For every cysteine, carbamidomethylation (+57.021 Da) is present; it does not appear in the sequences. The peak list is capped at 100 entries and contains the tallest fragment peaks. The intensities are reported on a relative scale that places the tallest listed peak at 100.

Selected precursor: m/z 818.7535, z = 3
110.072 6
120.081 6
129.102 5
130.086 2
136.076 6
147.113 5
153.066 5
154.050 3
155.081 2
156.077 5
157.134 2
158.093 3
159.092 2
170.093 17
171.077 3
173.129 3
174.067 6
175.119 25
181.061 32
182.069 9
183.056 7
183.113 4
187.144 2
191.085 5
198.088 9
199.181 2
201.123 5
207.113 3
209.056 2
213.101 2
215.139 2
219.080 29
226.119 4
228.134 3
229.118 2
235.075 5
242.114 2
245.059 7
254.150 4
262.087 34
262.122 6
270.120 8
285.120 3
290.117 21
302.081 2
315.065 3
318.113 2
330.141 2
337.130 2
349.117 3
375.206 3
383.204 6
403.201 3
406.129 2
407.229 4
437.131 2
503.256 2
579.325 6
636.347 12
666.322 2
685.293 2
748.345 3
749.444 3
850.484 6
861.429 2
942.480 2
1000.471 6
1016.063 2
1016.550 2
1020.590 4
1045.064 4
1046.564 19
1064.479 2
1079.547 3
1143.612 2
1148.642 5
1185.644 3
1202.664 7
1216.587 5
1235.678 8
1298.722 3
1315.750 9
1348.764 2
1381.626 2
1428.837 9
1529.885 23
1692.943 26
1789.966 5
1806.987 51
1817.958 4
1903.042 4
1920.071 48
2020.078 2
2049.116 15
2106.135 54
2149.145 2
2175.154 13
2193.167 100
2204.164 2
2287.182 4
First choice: NM(+15.99)SGELNYTIIRPAIVYGVGDR
Probability: 99%
Elemental formula: C107H172N30O34S
Matched intensity: 60%
Bonds covered: 14 of 21
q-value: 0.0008
Observed mass: 2453.239 Da
Residues whose order the peaks leave open: N1-M2, P13-V16, G18-D21
Ions assigned:
136.076: immonium Y
158.093: y1-17
175.119: y1
187.144: internal TI-28
198.088: b2-64
215.139: internal TI
228.134: internal LN
235.075: internal M(+15.99)S
245.059: b2-17
262.087: b2
285.120: b3-64
330.141: y3-17
349.117: b3
503.256: y5
666.322: y6
1016.063: y18-18^2+
1016.550: y18-17^2+
1045.064: y19-17^2+
1046.564: y10
1185.644: y11-17
1202.664: y11
1298.722: y12-17
1315.750: y12
1428.837: y13
1529.885: y14
1692.943: y15
1789.966: y16-17
1806.987: y16
1903.042: y17-17
1920.071: y17
2049.116: y18
2106.135: y19
2175.154: y20-18
2193.167: y20

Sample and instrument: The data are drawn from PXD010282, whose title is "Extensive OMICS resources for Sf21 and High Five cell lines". The study covers Spodoptera frugiperda and Trichoplusia ni. The sample: strain: Sf21; material: cells; extract: tryptic peptides, high pH reversed-phase prefractionated; method: MaxQuant Andromeda peak list, HCD FTMS. Protease used: trypsin. The software merged each recognised isotope cluster into one peak at charge 1.